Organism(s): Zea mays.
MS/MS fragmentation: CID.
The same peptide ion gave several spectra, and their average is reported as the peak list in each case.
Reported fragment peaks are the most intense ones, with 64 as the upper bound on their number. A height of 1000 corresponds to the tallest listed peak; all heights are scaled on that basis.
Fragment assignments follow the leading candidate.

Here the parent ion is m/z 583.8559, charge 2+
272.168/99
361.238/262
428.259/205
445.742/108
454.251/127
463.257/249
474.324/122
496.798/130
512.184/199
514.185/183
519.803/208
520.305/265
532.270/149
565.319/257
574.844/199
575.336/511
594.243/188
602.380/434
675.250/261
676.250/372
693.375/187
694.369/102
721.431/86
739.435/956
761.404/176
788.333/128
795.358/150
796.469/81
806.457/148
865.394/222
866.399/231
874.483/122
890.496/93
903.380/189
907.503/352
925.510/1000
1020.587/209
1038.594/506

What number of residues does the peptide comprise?
Number of residues: 9.

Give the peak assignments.
361.238 = y3 +TLK | 474.324 = y4 +L | 602.380 = y5 +Q | 739.435 = y6 +H | 925.510 = y7 +W | 463.257 = y7^2 | 1038.594 = y8 +L | 519.803 = y8^2 | 428.259 = b3 +KLW | 565.319 = b4 +H | 693.375 = b5 +Q | 806.457 = b6 +L | 907.503 = b7 +T | 454.251 = b7^2 | 1020.587 = b8 +L | 721.431 = y6-H2O | 445.742 = b7-NH3^2 | 574.844 = prec-H2O^2 | 575.336 = prec-NH3^2 | 520.305 = y8^2 M+1 | 694.369 = b5 M+1

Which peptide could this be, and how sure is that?
KLWHQLTLK
Match confidence: almost certain